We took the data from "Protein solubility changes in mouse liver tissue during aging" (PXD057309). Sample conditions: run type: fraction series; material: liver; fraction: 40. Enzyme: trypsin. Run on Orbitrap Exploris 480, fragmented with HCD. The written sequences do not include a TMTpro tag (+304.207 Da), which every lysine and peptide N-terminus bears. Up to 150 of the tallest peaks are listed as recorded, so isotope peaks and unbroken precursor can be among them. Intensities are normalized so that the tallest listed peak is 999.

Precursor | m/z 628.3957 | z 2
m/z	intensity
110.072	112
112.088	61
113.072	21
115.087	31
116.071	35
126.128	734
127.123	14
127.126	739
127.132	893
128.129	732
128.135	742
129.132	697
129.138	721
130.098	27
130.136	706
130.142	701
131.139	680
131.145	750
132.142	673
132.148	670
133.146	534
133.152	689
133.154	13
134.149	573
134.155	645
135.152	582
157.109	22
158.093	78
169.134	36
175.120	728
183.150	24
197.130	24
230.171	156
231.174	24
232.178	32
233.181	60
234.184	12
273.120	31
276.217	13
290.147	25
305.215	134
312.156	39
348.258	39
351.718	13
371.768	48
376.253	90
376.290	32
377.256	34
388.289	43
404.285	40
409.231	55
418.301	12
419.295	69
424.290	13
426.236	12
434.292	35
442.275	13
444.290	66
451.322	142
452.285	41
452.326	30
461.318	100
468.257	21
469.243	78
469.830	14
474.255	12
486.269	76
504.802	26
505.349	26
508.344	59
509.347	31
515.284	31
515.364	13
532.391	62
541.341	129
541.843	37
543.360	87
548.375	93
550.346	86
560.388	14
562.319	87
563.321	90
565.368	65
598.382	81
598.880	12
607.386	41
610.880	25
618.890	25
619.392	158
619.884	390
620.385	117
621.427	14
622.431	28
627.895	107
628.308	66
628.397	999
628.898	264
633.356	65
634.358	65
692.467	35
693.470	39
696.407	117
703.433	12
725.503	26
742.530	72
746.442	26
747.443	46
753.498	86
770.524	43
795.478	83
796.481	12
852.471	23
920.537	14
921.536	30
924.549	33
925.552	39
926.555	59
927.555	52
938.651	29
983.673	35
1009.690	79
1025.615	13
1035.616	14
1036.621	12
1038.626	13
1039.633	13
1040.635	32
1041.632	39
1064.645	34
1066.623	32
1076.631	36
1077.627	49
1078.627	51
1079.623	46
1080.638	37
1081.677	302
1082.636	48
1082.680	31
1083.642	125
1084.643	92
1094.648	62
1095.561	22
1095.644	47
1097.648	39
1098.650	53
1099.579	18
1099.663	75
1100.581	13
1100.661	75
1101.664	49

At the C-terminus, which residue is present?
R = arginine.

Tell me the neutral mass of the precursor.
Using (m/z − 1.00728) × 2, the mass is 1254.777 Da.

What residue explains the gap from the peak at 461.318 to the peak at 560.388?
Between the peaks lies a gap of 99.070, matching valine (V), for which the residue mass is 99.068.

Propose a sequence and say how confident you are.
RVPIPVDR, probability 98%

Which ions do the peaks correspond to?
Imm-R-NH3 at 112.09, reporter ion at 126.13, reporter ion at 127.12, reporter ion at 127.13, reporter ion at 127.13, reporter ion at 128.13, reporter ion at 128.14, reporter ion at 129.13, reporter ion at 129.14, reporter ion at 130.14, reporter ion at 130.14, reporter ion at 131.14, reporter ion at 131.15, reporter ion at 132.14, reporter ion at 132.15, reporter ion at 133.15, reporter ion at 133.15, reporter ion at 133.15, reporter ion at 134.15, reporter ion at 134.16, reporter ion at 135.15, y1-H2O at 157.11, y1-NH3 at 158.09, int VP-CO at 169.13, y1 at 175.12, int VP at 197.13, y2-NH3 at 273.12, y2 at 290.15, tag ion at 305.22, int PVD at 312.16, b5^2+ at 434.29, b1 at 461.32, y4-H2O at 468.26, y4-NH3 at 469.24, y4 at 486.27, a2 at 532.39, b7^2+ at 541.34, b7^2+ iso1 at 541.84, b2-NH3 at 543.36, b2 at 560.39, parent-H2O^2+ at 619.39, parent-NH3^2+ at 619.88, parent-NH3^2+ iso1 at 620.39, parent^2+ at 628.40, parent^2+ iso1 at 628.90, y6 at 696.41, a4 at 742.53, b4-NH3 at 753.50, b4 at 770.52, y7 at 795.48, y7 iso1 at 796.48, b7-NH3 at 1064.65, b7 at 1081.68, b7 iso1 at 1082.68

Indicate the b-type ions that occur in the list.
b1, b2, b4, b5 and b7.

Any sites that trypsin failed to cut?
The sequence shows 1: after R1.

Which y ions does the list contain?
y1, y2, y4, y6 and y7.